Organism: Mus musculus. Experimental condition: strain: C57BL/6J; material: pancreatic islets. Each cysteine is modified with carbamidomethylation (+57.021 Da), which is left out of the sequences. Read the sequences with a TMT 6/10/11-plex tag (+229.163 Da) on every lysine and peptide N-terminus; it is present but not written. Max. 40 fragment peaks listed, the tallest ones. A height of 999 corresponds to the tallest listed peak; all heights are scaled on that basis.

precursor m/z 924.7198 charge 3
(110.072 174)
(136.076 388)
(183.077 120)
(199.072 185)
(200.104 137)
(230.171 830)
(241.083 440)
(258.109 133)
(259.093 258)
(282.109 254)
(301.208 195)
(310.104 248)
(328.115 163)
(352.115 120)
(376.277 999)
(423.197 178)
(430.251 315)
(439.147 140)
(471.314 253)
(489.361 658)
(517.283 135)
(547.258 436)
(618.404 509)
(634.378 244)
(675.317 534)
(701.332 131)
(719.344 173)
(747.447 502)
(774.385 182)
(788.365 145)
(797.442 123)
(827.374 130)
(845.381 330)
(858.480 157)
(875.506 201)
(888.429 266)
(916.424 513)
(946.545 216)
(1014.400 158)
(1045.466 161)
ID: AESSDS[Phospho]GAES[Phospho]EEEEAQEELK
Posterior probability: 0.90
Alternative assignments: AESS[Phospho]DSGAES[Phospho]EEEEAQEELK - 0.10
Chemical formula: C100[13C]8H174N24[15N]2O54P2 | Calculated monoisotopic mass: 2771.1353 Da | Cleavages seen: 11 of 19 | Protein's organism: Mus musculus | Residues the ladder does not order: S4-D5, S6-A8, E9-E14
Interpreted peaks for the leading candidate: AQ internal at 200.104, intact tag at 230.171, EE-H2O internal at 241.083, QE internal at 258.109, EE internal at 259.093, b1 at 301.208, y1 at 376.277, b2 at 430.251, y2 at 489.361, b3 at 517.283, y3 at 618.404, b5-H2O at 701.332, b5 at 719.344, y4 at 747.447, b6-H3PO4 at 788.365, b7-H3PO4 at 845.381, y5-NH3 at 858.480, y5 at 875.506, b8-H3PO4 at 916.424, y6 at 946.545, b8 at 1014.400, b9-H3PO4 at 1045.466